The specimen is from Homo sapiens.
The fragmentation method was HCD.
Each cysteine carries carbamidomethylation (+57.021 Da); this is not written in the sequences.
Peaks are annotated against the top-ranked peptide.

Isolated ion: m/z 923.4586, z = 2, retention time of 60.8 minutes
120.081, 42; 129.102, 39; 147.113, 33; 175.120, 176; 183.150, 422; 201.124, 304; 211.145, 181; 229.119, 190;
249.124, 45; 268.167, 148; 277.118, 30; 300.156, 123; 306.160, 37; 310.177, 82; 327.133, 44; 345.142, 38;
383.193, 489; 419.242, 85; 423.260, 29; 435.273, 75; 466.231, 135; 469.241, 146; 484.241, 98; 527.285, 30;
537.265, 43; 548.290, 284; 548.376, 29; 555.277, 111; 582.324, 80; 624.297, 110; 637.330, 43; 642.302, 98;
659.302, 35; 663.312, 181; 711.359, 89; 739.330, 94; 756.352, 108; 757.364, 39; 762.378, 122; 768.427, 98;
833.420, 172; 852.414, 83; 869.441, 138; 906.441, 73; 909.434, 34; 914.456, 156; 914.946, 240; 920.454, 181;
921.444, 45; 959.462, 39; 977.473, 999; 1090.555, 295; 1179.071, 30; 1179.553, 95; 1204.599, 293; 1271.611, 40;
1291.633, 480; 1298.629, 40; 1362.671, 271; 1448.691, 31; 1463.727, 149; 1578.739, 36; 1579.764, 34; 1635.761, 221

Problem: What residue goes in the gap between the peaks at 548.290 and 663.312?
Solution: The spacing of 115.022 matches aspartate (D), whose residue mass is 115.027.

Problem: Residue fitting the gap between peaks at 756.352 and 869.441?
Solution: The match is leucine or isoleucine (L/I): gap 113.089, residue mass 113.084.

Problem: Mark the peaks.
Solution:
175.120 → y1
183.150 → a2
211.145 → b2
268.167 → b3
306.160 → y2
345.142 → internal GDTA
383.193 → b4
419.242 → y3
466.231 → b5-18
484.241 → b5
527.285 → a6
537.265 → b6-18
548.290 → y4
555.277 → b6
624.297 → b7-18
642.302 → b7
663.312 → y5
739.330 → b8-17
756.352 → b8
762.378 → y6
833.420 → y7
852.414 → b9-17
869.441 → b9
909.434 → b10-17
914.456 → p-18(2+)
914.946 → p-17(2+)
920.454 → y8
959.462 → y9-18
977.473 → y9
1090.555 → y10
1204.599 → y11
1291.633 → y12
1298.629 → b14
1362.671 → y13
1463.727 → y14
1578.739 → y15
1635.761 → y16

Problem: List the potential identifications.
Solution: PLGDTASNLGSAVDELMR
Confidence in the match: 99%

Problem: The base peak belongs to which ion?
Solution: The signal at m/z 977.473 corresponds to y9, namely the last 9 residues (GSAVDELMR), charge 1+.

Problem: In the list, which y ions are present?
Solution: y1, y2, y3, y4, y5, y6, y7, y8, y9, y10, y11, y12, y13, y14, y15 and y16.

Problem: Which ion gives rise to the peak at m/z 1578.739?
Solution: Ion: y15. m/z: 1578.739. Corresponds to the last 15 residues (DTASNLGSAVDELMR), charge 1+.